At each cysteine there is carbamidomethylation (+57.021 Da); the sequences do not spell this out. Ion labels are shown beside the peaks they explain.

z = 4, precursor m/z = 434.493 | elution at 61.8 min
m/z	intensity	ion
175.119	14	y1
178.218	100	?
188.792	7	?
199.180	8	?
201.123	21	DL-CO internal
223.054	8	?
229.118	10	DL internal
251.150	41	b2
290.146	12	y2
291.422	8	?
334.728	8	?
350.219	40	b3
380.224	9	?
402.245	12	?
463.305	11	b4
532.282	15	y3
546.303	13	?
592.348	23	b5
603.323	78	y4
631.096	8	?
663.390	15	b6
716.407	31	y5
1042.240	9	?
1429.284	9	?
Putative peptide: IHVLEAQDLIAK(gg)DR
Confidence: firm
Mods: a diglycine remnant of ubiquitin on K12; Share of listed intensity explained: 61%; Bonds covered: 10 of 13; Source protein: Extended synaptotagmin-1 (ESYT1, Q9BSJ8); Organism: Homo sapiens; Order taken from the database: I1-H2, Q7-L9

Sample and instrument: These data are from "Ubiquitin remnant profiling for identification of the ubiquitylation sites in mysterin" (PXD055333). Sample: Homo sapiens. Sample conditions: strain: HEK293T; material: cells; extract: K-ε-GG ubiquitin remnant peptide enrichment. Protease: trypsin. How were the spectra acquired? On Orbitrap Fusion Lumos, using HCD.